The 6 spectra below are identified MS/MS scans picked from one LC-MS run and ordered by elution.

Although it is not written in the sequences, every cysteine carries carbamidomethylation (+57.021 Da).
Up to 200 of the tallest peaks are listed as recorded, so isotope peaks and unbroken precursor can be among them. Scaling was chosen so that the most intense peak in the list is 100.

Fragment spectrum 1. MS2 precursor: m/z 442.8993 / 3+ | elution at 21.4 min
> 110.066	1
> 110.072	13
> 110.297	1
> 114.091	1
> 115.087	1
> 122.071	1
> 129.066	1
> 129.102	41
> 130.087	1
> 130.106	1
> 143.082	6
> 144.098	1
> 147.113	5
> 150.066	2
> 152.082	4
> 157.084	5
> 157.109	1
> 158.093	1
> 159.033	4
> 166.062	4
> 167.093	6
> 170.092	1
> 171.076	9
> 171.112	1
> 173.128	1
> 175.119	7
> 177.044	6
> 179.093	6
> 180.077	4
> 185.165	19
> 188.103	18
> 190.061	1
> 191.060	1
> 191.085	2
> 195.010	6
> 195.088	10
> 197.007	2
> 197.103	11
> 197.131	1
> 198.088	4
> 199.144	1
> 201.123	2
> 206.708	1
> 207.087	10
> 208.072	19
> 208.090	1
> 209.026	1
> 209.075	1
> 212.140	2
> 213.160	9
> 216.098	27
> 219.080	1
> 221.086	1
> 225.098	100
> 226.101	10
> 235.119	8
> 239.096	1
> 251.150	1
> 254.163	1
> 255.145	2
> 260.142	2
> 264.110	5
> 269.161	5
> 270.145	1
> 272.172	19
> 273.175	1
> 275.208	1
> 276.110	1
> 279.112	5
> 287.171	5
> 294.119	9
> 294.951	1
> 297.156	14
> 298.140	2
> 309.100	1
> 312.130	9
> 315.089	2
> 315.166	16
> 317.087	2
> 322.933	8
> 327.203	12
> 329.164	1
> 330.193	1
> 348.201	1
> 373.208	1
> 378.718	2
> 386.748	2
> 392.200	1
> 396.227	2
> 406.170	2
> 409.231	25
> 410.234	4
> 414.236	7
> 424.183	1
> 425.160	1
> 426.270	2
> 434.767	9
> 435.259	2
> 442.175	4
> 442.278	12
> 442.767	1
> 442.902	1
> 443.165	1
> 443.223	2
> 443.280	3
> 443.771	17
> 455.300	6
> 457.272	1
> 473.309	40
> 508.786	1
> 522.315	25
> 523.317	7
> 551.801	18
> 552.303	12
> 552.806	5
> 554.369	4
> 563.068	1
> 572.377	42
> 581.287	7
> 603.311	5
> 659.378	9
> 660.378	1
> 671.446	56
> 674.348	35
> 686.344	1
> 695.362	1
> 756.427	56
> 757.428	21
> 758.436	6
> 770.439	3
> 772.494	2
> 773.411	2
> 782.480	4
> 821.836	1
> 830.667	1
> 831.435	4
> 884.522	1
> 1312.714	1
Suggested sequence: SHSMKPHLHPR
Conf.: confident
Mods: none
Cleavages seen: 9 of 10
Organism: Homo sapiens
Observed mass: 1325.676 Da
Order not shown by the fragments: S1-H2
Labelled peaks: b2 at 225.098, y6 at 756.427, y4 at 522.315, y3 at 409.231, y6 M+1 at 757.428, y2 at 272.172, y9(2+) at 551.801, Imm-H at 110.072, y9(2+) M+1 at 552.303, a2 at 197.103, b2 M+1 at 226.101, b2-H2O at 207.087, b3-H2O at 294.119, b3 at 312.130, y5 at 659.378, y4 M+1 at 523.317, y1 at 175.119, y6 M+2 at 758.436, y9(2+) M+2 at 552.806, y3 M+1 at 410.234, y2-NH3 at 255.145, y6(2+) at 378.718, y5 M+1 at 660.378, y2 M+1 at 273.175, p(3+) at 442.902, b4-H2O at 425.160, b2-H2O M+1 at 208.090, y7 at 884.522, y5(2+) at 330.193, int(PHL) at 348.201, y3-NH3 at 392.200, y2-H2O at 254.163, y1-NH3 at 158.093, y1-H2O at 157.109

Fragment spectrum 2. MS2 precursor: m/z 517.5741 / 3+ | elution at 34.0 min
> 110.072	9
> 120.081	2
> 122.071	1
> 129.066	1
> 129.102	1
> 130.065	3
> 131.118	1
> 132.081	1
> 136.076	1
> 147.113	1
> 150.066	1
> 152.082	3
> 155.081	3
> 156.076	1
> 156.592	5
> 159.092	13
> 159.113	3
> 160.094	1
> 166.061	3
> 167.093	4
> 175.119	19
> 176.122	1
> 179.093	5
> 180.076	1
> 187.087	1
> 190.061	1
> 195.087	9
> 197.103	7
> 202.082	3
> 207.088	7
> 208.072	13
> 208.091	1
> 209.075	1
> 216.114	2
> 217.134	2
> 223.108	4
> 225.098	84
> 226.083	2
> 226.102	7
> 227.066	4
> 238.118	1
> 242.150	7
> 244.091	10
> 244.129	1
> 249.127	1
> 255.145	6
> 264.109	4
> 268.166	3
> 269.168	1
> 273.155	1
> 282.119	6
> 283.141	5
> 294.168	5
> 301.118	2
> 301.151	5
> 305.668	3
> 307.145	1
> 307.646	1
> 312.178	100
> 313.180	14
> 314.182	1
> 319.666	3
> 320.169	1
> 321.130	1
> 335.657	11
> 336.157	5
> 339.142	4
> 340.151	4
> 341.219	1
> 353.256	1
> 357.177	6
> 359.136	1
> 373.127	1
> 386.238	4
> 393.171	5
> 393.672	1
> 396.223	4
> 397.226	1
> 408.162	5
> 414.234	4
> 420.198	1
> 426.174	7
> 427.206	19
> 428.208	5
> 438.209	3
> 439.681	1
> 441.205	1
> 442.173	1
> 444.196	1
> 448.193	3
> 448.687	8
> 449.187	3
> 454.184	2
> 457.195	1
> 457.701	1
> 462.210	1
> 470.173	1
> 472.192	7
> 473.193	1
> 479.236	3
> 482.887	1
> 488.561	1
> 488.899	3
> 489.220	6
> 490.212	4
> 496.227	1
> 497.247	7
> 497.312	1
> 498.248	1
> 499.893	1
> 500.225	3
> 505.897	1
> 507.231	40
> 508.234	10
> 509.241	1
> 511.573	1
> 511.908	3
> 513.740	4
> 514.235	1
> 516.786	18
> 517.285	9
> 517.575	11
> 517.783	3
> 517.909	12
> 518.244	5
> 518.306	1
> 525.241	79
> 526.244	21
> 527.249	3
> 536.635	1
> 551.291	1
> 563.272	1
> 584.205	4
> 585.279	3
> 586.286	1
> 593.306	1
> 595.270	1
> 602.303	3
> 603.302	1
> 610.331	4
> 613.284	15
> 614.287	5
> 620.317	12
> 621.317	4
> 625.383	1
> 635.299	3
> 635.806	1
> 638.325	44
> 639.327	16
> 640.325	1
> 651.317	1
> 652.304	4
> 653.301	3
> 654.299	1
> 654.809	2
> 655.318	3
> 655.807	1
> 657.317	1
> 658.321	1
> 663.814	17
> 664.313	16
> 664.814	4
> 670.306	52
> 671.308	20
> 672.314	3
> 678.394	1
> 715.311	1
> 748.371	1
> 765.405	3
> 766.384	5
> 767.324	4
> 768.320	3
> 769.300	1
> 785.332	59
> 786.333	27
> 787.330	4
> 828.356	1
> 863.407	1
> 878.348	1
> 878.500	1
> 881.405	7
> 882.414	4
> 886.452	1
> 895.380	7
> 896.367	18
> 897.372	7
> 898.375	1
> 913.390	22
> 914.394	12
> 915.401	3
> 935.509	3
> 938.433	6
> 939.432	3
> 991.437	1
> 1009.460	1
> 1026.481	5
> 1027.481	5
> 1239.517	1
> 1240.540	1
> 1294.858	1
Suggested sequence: SHGGSVLQDGWDHR
Conf.: confident
Mods: none
Cleavages seen: 13 of 13
Organism: Homo sapiens
Observed mass: 1549.700 Da
Order not shown by the fragments: none
Labelled peaks: y2 at 312.178, b2 at 225.098, b6 at 525.241, y6 at 785.332, y5 at 670.306, b7 at 638.325, b6-H2O at 507.231, y6 M+1 at 786.333, y7 at 913.390, b6 M+1 at 526.244, y5 M+1 at 671.308, y1 at 175.119, y3 at 427.206, y7-NH3 at 896.367, y12(2+) at 663.814, b7 M+1 at 639.327, y12(2+) M+1 at 664.313, y4 at 613.284, y2 M+1 at 313.180, Imm-W at 159.092, y7 M+1 at 914.394, b7-H2O at 620.317, p(3+) M+1 at 517.909, p(3+) at 517.575, y5(2+) at 335.657, int(QD) at 244.091, b6-H2O M+1 at 508.234, Imm-H at 110.072, int(HG) at 195.087, y7-NH3(2+) at 448.687, b2 M+1 at 226.102, int(LQ) at 242.150, y7-NH3 M+1 at 897.372, b2-H2O at 207.088, y7-H2O at 895.380, b9 at 881.405, b5 at 426.174, a2 at 197.103, a6 at 497.247, b3 at 282.119, int(LQD) at 357.177, b10 at 938.433, b8 at 766.384, y2(2+) at 156.592, y8 at 1026.481, y3 M+1 at 428.208, y8 M+1 at 1027.481, b5-H2O at 408.162, y2-H2O at 294.168, y5(2+) M+1 at 336.157, y4 M+1 at 614.287, int(GGSV) at 301.151, y6(2+) at 393.171, p(3+) M+2 at 518.244, b9 M+1 at 882.414, b7-H2O M+1 at 621.317, a7 at 610.331, b4 at 339.142, b3-H2O at 264.109, y12(2+) M+2 at 664.814, y6 M+2 at 787.330, y6-H2O at 767.324, y8(2+) at 513.740, int(HG-CO) at 167.093, y7-H2O(2+) at 448.193, b7(2+) at 319.666, y7 M+2 at 915.401, y7-NH3(2+) M+1 at 449.187, b6 M+2 at 527.249, b10 M+1 at 939.432, y5 M+2 at 672.314, int(GGS) at 202.082, y11(2+) at 635.299, y12-H2O(2+) at 654.809, a6 M+1 at 498.248, b8-H2O at 748.371, int(DGW) at 359.136, b2-H2O M+1 at 208.091, b7 M+2 at 640.325, y7-NH3 M+2 at 898.375, y11(2+) M+1 at 635.806, y6(2+) M+1 at 393.672, y4-H2O at 595.270, y13(3+) at 488.561, b7(2+) M+1 at 320.169, p-H2O(3+) at 511.573, b9-H2O at 863.407, y1 M+1 at 176.122, y4(2+) at 307.145, b4-H2O at 321.130, b9(2+) at 441.205, b6-H2O M+2 at 509.241, y9(2+) at 563.272, y7(2+) at 457.195, Imm-W M+1 at 160.094, y2 M+2 at 314.182, y7(2+) M+1 at 457.701, int(VLQ) at 341.219, int(GSV) at 244.129

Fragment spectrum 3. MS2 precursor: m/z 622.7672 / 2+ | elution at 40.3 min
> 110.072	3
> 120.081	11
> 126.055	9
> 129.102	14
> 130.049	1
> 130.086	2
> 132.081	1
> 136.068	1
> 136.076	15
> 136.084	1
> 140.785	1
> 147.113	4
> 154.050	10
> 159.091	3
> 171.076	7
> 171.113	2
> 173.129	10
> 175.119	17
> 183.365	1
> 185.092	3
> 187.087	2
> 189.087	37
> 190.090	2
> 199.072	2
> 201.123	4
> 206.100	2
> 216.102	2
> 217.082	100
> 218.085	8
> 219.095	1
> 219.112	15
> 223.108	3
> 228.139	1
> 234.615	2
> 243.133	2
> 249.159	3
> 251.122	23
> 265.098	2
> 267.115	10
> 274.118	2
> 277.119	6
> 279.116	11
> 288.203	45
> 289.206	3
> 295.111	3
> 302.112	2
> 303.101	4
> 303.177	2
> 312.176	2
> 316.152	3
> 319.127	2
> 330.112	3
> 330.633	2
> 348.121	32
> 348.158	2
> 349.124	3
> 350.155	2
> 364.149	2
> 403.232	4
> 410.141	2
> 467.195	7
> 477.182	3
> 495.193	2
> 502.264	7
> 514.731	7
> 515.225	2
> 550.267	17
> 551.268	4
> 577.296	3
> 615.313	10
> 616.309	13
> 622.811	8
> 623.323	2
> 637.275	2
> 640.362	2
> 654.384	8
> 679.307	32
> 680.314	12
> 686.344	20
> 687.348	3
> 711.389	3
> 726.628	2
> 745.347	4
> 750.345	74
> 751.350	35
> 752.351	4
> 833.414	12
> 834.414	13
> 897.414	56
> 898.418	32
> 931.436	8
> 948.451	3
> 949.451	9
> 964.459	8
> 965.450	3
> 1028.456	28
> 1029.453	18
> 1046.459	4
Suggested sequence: SEMFAEM(ox)DLR
Conf.: confident
Mods: oxidation on M7
Cleavages seen: 8 of 9
Organism: Homo sapiens
Observed mass: 1243.520 Da
Order not shown by the fragments: S1-E2
Labelled peaks: b2 at 217.082, y6 at 750.345, y7 at 897.414, y2 at 288.203, a2 at 189.087, y6 M+1 at 751.350, y5 at 679.307, y7 M+1 at 898.418, b3 at 348.121, y8 at 1028.456, int(MF-CO) at 251.122, y6-CH4SO at 686.344, y8 M+1 at 1029.453, y4 at 550.267, y1 at 175.119, int(FA) at 219.112, y5 M+1 at 680.314, y7-CH4SO at 833.414, int(MF) at 279.116, Imm-F at 120.081, y5-CH4SO at 615.313, y8-CH4SO at 964.459, b2 M+1 at 218.085, a4 at 467.195, y8(2+) at 514.731, y6 M+2 at 752.351, y4 M+1 at 551.268, y3 at 403.232, b3-H2O at 330.112, y6-CH4SO M+1 at 687.348, y2 M+1 at 289.206, b3 M+1 at 349.124, b4-H2O at 477.182, b4 at 495.193, int(MFA) at 350.155, int(FAE) at 348.158, a2 M+1 at 190.090, b2-H2O at 199.072

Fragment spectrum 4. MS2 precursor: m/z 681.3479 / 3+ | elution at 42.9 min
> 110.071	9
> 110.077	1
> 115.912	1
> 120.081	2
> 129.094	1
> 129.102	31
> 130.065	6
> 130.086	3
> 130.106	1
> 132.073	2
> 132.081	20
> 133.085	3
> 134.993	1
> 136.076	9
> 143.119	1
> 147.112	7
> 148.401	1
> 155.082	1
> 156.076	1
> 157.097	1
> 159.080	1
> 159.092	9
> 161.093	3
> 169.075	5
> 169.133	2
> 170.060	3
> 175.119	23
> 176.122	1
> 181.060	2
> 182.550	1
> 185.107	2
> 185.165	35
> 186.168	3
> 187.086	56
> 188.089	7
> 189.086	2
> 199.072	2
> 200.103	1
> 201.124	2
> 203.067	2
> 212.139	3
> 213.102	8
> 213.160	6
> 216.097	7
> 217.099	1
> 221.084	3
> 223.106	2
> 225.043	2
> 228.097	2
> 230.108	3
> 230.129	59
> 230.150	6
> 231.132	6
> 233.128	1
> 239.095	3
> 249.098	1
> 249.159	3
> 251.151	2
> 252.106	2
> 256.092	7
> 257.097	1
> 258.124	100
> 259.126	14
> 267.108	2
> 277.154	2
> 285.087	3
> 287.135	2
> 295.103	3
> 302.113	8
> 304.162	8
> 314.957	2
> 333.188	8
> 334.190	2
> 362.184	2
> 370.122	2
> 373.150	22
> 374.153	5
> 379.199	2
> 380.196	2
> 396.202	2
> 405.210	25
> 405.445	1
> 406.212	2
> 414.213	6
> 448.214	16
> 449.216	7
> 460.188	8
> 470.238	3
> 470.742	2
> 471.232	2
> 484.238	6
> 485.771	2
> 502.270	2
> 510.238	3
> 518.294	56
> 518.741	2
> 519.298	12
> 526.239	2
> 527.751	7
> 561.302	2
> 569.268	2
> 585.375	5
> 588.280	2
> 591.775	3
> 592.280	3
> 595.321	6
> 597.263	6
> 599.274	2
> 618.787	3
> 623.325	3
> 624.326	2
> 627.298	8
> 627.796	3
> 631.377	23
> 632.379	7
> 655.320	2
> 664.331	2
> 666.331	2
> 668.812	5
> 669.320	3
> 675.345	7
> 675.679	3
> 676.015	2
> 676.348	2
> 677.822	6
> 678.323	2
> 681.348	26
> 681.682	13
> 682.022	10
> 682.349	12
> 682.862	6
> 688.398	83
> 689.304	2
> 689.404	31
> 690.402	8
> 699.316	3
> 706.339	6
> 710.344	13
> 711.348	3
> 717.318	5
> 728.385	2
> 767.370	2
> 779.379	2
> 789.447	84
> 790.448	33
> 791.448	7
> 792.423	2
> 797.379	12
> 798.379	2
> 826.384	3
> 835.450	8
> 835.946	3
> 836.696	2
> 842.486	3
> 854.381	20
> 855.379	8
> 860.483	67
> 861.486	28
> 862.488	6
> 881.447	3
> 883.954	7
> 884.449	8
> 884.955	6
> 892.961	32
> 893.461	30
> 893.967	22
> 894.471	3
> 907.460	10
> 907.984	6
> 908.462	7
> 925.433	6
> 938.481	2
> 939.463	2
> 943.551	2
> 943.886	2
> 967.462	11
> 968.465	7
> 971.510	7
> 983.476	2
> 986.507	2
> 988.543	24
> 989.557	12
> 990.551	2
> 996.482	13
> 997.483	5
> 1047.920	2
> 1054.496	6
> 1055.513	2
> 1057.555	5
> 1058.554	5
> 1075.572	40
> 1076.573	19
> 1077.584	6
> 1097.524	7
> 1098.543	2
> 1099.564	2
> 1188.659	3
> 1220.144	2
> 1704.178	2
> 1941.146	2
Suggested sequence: AWDSKEHLSQATGILTER
Conf.: confident
Mods: none
Cleavages seen: 16 of 17
Organism: Homo sapiens
Observed mass: 2041.022 Da
Order not shown by the fragments: A1-W2
Labelled peaks: b2 at 258.124, y7 at 789.447, y6 at 688.398, y8 at 860.483, a2 at 230.129, y4 at 518.294, y10 at 1075.572, y7 M+1 at 790.448, y16(2+) at 892.961, y6 M+1 at 689.404, y16(2+) M+1 at 893.461, y8 M+1 at 861.486, p(3+) at 681.348, y3 at 405.210, y9 at 988.543, y5 at 631.377, y1 at 175.119, y16(2+) M+2 at 893.967, b3 at 373.150, b7 at 854.381, y10 M+1 at 1076.573, b2 M+1 at 259.126, p(3+) M+1 at 681.682, y4 M+1 at 519.298, b8 at 967.462, p(3+) M+2 at 682.022, Imm-W at 159.092, Imm-H at 110.071, b7 M+1 at 855.379, y16-NH3(2+) at 884.449, int(WD) at 302.113, b4 at 460.188, b11(2+) at 627.298, y2 at 304.162, y15(2+) at 835.450, y6 M+2 at 690.402, p-H2O(3+) at 675.345, b8 M+1 at 968.465, y9-NH3 at 971.510, y5 M+1 at 632.379, y16-H2O(2+) at 883.954, b9(2+) at 527.751, y7 M+2 at 791.448, int(SQ) at 216.097, y8 M+2 at 862.488, a2 M+1 at 231.132, b8(2+) at 484.238, b9 at 1054.496, y10 M+2 at 1077.584, b13(2+) at 706.339, b12(2+) at 677.822, y16-NH3(2+) M+1 at 884.955, b12-H2O(2+) at 668.812, y10-NH3 at 1058.554, b6 at 717.318, y10-H2O at 1057.555, b3 M+1 at 374.153, y11 at 1188.659, p-H2O(3+) M+1 at 675.679, b10(2+) at 591.775, y16(2+) M+3 at 894.471, b11(2+) M+1 at 627.796, a7 at 826.384, y15(2+) M+1 at 835.946, b10(2+) M+1 at 592.280, b11-NH3(2+) at 618.787, b6-H2O at 699.316, y9-H2O(2+) at 485.771, y3 M+1 at 406.212, a8 at 939.463, p-H2O(3+) M+2 at 676.015, int(LS) at 201.124, int(DS) at 203.067, b12(2+) M+1 at 678.323, p-H2O(3+) M+3 at 676.348, int(EHL-H2O) at 362.184, int(EHL) at 380.196, b5 at 588.280, int(HL) at 251.151, y2-NH3 at 287.135, b9-H2O(2+) at 518.741, int(EH) at 267.108, int(EH-H2O) at 249.098, int(QA) at 200.103, int(SQ) M+1 at 217.099, y1 M+1 at 176.122

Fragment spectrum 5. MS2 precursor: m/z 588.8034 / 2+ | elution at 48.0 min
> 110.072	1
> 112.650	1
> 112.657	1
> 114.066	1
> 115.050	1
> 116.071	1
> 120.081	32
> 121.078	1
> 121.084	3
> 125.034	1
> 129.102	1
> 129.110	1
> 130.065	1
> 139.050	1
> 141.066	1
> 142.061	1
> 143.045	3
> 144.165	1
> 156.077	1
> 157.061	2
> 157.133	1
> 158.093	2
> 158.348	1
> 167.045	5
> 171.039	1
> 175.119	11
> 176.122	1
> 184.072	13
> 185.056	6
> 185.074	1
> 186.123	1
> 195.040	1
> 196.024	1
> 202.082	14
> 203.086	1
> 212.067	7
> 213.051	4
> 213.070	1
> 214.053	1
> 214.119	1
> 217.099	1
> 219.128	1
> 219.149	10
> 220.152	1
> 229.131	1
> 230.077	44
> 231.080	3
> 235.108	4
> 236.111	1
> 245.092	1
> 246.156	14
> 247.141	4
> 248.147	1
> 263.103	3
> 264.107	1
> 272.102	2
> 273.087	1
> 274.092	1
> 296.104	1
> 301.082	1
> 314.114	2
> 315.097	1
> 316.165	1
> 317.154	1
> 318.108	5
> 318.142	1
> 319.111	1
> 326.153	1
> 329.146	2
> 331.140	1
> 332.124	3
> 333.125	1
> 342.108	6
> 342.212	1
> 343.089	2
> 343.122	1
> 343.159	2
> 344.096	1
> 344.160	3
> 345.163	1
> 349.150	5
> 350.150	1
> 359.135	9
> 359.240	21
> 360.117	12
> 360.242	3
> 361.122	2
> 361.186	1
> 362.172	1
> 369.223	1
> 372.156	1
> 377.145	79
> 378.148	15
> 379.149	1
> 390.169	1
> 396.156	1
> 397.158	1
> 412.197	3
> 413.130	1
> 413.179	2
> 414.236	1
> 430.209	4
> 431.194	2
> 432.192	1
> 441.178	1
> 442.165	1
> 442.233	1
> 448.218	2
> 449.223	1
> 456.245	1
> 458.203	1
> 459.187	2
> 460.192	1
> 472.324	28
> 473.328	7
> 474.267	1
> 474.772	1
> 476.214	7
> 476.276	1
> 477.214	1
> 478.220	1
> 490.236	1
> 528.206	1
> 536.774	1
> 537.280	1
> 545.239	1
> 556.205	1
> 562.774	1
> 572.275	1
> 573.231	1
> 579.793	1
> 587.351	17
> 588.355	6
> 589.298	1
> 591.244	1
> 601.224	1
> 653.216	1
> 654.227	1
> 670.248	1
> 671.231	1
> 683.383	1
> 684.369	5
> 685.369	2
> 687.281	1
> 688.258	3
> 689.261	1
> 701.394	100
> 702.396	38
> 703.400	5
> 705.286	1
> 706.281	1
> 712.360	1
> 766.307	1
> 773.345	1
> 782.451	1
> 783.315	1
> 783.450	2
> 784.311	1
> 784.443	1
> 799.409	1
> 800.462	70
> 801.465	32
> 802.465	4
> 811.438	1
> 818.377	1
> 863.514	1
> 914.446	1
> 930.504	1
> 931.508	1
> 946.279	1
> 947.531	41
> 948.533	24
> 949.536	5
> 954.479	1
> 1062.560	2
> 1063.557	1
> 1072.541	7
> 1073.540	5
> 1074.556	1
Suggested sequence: NDFVNDIIAR
Conf.: confident
Mods: none
Cleavages seen: 8 of 9
Organism: Homo sapiens
Observed mass: 1175.592 Da
Order not shown by the fragments: N5-D6
Labelled peaks: y6 at 701.394, b3 at 377.145, y7 at 800.462, b2 at 230.077, y8 at 947.531, y6 M+1 at 702.396, Imm-F at 120.081, y7 M+1 at 801.465, y4 at 472.324, y8 M+1 at 948.533, y3 at 359.240, b3 M+1 at 378.148, y2 at 246.156, a2 at 202.082, b3-NH3 at 360.117, y1 at 175.119, b3-H2O at 359.135, y4 M+1 at 473.328, b2-H2O at 212.067, b4 at 476.214, y6 M+2 at 703.400, y6-NH3 at 684.369, a3 at 349.150, y8 M+2 at 949.536, y7 M+2 at 802.465, int(DF-CO) at 235.108, b2-NH3 at 213.051, y3 M+1 at 360.242, int(DF) at 263.103, b2 M+1 at 231.080, Imm-F M+1 at 121.084, b6-NH3 at 688.258, a4 at 448.218, int(NDI) at 343.159, b4-NH3 at 459.187, b3-NH3 M+1 at 361.122, y6-NH3 M+1 at 685.369, y9 at 1062.560, int(VND) at 329.146, y1-NH3 at 158.093, y2-NH3 at 229.131, b4 M+1 at 477.214, y9 M+1 at 1063.557, y3-NH3 at 342.212, y8-NH3 at 930.504, b4-H2O at 458.203, a2 M+1 at 203.086, int(DFV) at 362.172, b3 M+2 at 379.149, y6-H2O at 683.383, int(FVN) at 361.186, y8(2+) at 474.267, b6-NH3 M+1 at 689.261, b5-NH3 at 573.231, int(NDII) at 456.245, int(VN) at 214.119, b2-H2O M+1 at 213.070, y8-NH3 M+1 at 931.508, b6 at 705.286, int(VNDI) at 442.233, b4-NH3 M+1 at 460.192, y1 M+1 at 176.122, y7-H2O at 782.451, int(DF-CO) M+1 at 236.111, a3 M+1 at 350.150, a4 M+1 at 449.223, p-H2O(2+) at 579.793, b4 M+2 at 478.220, y8(2+) M+1 at 474.772, int(VN-CO) at 186.123, int(DF) M+1 at 264.107, b2-NH3 M+1 at 214.053

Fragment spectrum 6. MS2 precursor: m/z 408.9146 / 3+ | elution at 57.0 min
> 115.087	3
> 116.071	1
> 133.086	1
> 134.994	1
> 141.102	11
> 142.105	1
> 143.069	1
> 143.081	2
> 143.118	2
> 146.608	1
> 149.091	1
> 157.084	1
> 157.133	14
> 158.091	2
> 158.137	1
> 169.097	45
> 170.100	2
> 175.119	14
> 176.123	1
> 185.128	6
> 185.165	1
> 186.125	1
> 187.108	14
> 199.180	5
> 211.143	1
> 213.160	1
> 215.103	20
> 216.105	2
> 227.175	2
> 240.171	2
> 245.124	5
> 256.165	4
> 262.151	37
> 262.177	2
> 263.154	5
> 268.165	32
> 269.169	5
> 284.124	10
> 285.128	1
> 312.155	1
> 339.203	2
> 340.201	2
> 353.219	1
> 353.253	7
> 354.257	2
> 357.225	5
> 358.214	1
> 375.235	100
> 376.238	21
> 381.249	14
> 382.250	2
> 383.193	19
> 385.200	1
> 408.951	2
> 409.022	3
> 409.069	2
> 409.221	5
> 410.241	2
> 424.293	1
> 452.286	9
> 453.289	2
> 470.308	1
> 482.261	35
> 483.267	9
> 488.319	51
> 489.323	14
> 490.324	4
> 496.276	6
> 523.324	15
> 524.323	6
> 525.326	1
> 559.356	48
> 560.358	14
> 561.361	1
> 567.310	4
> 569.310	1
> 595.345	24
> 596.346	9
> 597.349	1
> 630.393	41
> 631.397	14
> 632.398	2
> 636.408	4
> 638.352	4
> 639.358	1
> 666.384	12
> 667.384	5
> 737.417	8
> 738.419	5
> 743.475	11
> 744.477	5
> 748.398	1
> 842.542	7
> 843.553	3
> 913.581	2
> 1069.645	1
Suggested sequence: VDPAVIAAIISR
Conf.: confident
Mods: none
Cleavages seen: 10 of 11
Organism: Homo sapiens
Observed mass: 1223.722 Da
Order not shown by the fragments: V1-D2
Labelled peaks: y3 at 375.235, y4 at 488.319, y5 at 559.356, int(PA) at 169.097, y6 at 630.393, y2 at 262.151, b5 at 482.261, int(PAV) at 268.165, b6 at 595.345, y3 M+1 at 376.238, b2 at 215.103, b4 at 383.193, int(PAVIAA) at 523.324, int(PAVI) at 381.249, y1 at 175.119, y4 M+1 at 489.323, int(IA-CO) at 157.133, a2 at 187.108, y6 M+1 at 631.397, y5 M+1 at 560.358, b7 at 666.384, int(PA-CO) at 141.102, y7 at 743.475, int(DPA) at 284.124, int(PAVIA) at 452.286, b5 M+1 at 483.267, b6 M+1 at 596.346, b8 at 737.417, y8 at 842.542, int(IA) at 185.128, int(PAVIAA) M+1 at 524.323, b7 M+1 at 667.384, int(PAV) M+1 at 269.169, int(II-CO) at 199.180, y7 M+1 at 744.477, y2-NH3 at 245.124, y3-H2O at 357.225, b8 M+1 at 738.419, y2 M+1 at 263.154, int(IAA) at 256.165, y4 M+2 at 490.324, int(AA-CO) at 115.087, int(PAVI) M+1 at 382.250, int(PA) M+1 at 170.100, int(PAVIA) M+1 at 453.289, int(AA) at 143.081, y9 at 913.581, y6 M+2 at 632.398, y1-NH3 at 158.091, int(II) at 227.175, b2 M+1 at 216.105, y5 M+2 at 561.361, int(DPA) M+1 at 285.128, y4-H2O at 470.308, int(VI-CO) at 185.165, b6 M+2 at 597.349, b3 at 312.155, int(PAVIAA) M+2 at 525.326, int(PA-CO) M+1 at 142.105, y1 M+1 at 176.123, int(VI) at 213.160, int(IA-CO) M+1 at 158.137

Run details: Sample origin: Homo sapiens. Fragmented by HCD.